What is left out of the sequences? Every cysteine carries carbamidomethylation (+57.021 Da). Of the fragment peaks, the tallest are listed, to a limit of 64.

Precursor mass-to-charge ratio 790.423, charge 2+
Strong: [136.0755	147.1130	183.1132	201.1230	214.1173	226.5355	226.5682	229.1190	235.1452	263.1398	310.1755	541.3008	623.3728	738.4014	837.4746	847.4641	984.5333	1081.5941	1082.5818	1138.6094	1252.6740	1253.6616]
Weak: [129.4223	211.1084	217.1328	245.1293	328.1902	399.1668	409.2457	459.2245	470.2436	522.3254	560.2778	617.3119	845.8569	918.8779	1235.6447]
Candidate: EVVNGPFVDTIVYK, probability 99%
Formula: C74H114N16O22; Explained intensity: 72%; From protein: ABC transporter substrate-binding protein (ENT78_00835, A0A7V4KBD4); Protein positions: 258-271; Residues whose order the peaks leave open: E1-V2
Annotated peaks: 136.08 = immonium Y | 147.11 = y1 | 201.12 = a2 | 211.11 = b2-H2O | 214.12 = internal VN | 217.13 = internal PF-CO | 229.12 = b2 | 235.15 = internal VY-CO | 245.13 = internal PF | 263.14 = internal VY | 310.18 = y2 | 328.19 = b3 | 409.25 = y3 | 459.22 = internal PFVD | 522.33 = y4 | 541.30 = y9 2+ | 623.37 = y5 | 738.40 = y6 | 837.47 = y7 | 984.53 = y8 | 1081.59 = y9 | 1138.61 = y10 | 1235.64 = y11-NH3 | 1252.67 = y11 | 1253.66 = b12-NH3

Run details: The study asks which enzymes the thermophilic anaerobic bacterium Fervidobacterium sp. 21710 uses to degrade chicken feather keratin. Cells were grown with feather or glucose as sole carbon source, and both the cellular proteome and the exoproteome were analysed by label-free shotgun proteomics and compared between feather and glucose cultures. The sample: organism: Fervidobacterium sp; strain: DSM 21710; genome: CP126500. The digest was prepared with trypsin. MS used: Orbitrap Exploris 480.